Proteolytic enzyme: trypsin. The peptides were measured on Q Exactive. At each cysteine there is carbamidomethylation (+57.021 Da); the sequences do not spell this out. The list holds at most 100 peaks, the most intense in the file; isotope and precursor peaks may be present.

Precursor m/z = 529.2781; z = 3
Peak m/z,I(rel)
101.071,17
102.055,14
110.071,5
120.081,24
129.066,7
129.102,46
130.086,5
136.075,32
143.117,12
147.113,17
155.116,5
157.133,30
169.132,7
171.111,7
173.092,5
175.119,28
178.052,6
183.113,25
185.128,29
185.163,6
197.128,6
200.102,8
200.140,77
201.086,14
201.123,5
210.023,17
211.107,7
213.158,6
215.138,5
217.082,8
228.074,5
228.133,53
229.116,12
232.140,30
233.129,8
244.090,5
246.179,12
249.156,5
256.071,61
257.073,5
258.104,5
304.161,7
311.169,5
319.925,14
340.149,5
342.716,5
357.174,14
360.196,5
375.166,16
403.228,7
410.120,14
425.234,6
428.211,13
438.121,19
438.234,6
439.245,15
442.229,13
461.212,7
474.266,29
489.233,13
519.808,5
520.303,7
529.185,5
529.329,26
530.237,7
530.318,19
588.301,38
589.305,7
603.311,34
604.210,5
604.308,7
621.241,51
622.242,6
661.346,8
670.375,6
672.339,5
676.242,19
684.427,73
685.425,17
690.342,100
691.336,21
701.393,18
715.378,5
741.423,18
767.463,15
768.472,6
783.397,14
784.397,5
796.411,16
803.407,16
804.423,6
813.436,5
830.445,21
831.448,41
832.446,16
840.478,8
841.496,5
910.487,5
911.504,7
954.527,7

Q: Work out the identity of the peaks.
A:
- y_1, 175.119
- y_2, 304.161
- y_3, 403.228
- y_4, 474.266
- y_5, 603.311
- y_6, 690.342
- b_2, 185.128
- b_4, 442.229
- b_7, 783.397
- a_2, 157.133
- int. EQV, 357.174
- int. AEQV, 428.211
- imm. Q, 101.071
- imm. E, 102.055
- b_7 iso1, 784.397

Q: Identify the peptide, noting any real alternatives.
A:
  IAEQVNQLSQ(+0.98)AVER [99%]

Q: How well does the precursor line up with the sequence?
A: Referenced to the computed m/z of 529.2775, the error is +1.1 ppm.

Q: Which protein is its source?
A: Protein YxeE (yxeE, P54944), residues 78 to 91.

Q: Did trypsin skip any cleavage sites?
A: No site was missed.